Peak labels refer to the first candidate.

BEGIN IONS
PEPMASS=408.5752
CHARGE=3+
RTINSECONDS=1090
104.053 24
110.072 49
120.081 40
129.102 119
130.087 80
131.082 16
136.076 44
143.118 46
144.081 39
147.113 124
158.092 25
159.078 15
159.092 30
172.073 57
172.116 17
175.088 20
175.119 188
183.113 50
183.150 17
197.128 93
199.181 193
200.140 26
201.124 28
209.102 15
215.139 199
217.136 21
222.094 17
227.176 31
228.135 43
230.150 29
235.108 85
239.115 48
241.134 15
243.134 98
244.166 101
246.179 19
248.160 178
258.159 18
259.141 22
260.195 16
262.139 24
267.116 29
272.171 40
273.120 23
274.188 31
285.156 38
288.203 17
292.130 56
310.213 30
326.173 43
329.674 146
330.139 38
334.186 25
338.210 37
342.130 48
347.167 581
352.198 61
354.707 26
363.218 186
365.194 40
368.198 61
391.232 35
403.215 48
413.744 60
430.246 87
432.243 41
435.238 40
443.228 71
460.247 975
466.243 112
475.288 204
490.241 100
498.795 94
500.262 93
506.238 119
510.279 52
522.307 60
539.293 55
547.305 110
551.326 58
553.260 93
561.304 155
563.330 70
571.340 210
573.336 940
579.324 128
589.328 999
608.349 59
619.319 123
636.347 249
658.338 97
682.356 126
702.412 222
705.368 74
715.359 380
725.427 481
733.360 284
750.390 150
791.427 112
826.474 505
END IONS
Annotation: y1 +K (147.113), y2 +T (248.160), y4 +NI (475.288), y6 +HL (725.427), y6^2+ (363.218), y7 +T (826.474), y7^2+ (413.744), y9^2+ +GL (498.795), b2 +IN (228.135), b3 +G (285.156), b6 +LTH (636.347), b8^2+ +LN (432.243), y1-H2O (129.102), y1-NH3 (130.087), y2-H2O (230.150), y5-NH3 (571.340), y6-NH3^2+ (354.707), y10-NH3^2+ (547.305), b6-NH3 (619.319), a2 (200.140), a6 (608.349), internal LTH-H2O (334.186), internal LTH (352.198), internal HLN (365.194), internal THLN (466.243), immonium H (110.072)
Peptide: INGLTHLNITK [secure]
Mods: none | Calculated monoisotopic mass: 1222.7034 Da | Error: +0.3 ppm | Backbone bonds with an ion: 9 of 10 | Protein: Adenylosuccinate synthetase (A6XGV9) | Location: 10-20 | Measured neutral mass: 1222.704 Da | Residues the ladder does not order: I1-N2

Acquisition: Species of origin: Polytomella sp. SAG 198.80. Sample conditions: strain: SAG 198.80; material: cells; medium: HBP medium with butyrate (1 gC/L); time: exponential growth phase. Protein digestion was performed with trypsin. The experiment used Q Exactive HF as its mass spectrometer.